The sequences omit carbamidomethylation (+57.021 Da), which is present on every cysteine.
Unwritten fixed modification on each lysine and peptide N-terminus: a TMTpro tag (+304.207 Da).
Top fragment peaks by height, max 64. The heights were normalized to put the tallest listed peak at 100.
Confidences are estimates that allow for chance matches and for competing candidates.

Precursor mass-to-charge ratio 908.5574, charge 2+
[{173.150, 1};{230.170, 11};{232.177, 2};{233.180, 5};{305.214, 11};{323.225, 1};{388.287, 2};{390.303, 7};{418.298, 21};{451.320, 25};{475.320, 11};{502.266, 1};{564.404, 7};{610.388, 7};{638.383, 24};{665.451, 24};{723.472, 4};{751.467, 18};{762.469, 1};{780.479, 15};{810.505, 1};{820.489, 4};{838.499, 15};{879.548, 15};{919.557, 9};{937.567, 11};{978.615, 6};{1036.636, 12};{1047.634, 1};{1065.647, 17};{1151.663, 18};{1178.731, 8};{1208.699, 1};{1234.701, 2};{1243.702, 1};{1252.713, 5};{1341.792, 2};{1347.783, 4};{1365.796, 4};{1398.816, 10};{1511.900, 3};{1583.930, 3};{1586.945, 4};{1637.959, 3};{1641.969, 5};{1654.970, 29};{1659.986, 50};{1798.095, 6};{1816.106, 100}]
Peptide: LGYISVVDTLK
Certainty: 99%
Mods: only the fixed ones | Elemental formula: C72[13C]14H144N14[15N]4O23 | Precursor error: -0.0 ppm | Matched intensity: 77% | Backbone bonds with an ion: 10 of 10 | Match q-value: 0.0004 | Order taken from the database: none
Peak labels:
[{173.150, 1} [n/a];{230.170, 11} [n/a];{232.177, 2} [n/a];{233.180, 5} [n/a];{305.214, 11} [tag ion];{323.225, 1} [n/a];{388.287, 2} [n/a];{390.303, 7} [a1];{418.298, 21} [b1];{451.320, 25} [y1];{475.320, 11} [b2];{502.266, 1} [n/a];{564.404, 7} [y2];{610.388, 7} [a3];{638.383, 24} [b3];{665.451, 24} [y3];{723.472, 4} [a4];{751.467, 18} [b4];{762.469, 1} [y4-H2O];{780.479, 15} [y4];{810.505, 1} [a5];{820.489, 4} [b5-H2O];{838.499, 15} [b5];{879.548, 15} [y5];{919.557, 9} [b6-H2O];{937.567, 11} [b6];{978.615, 6} [y6];{1036.636, 12} [b7];{1047.634, 1} [y7-H2O];{1065.647, 17} [y7];{1151.663, 18} [b8];{1178.731, 8} [y8];{1208.699, 1} [n/a];{1234.701, 2} [b9-H2O];{1243.702, 1} [n/a];{1252.713, 5} [b9];{1341.792, 2} [y9];{1347.783, 4} [b10-H2O];{1365.796, 4} [b10];{1398.816, 10} [y10];{1511.900, 3} [n/a];{1583.930, 3} [n/a];{1586.945, 4} [n/a];{1637.959, 3} [n/a];{1641.969, 5} [n/a];{1654.970, 29} [n/a];{1659.986, 50} [n/a];{1798.095, 6} [n/a];{1816.106, 100} [parent]]

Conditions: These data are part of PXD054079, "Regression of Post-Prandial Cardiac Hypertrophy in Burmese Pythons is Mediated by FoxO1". The biological source of the sample is Python bivittatus. The sample: material: heart ventricle tissue; mixed: pooled feeding timepoints (TMT multiplex). enzyme=trypsin. Instrument: Q Exactive HF-X. Note that fragments of known charge are reported as if singly charged.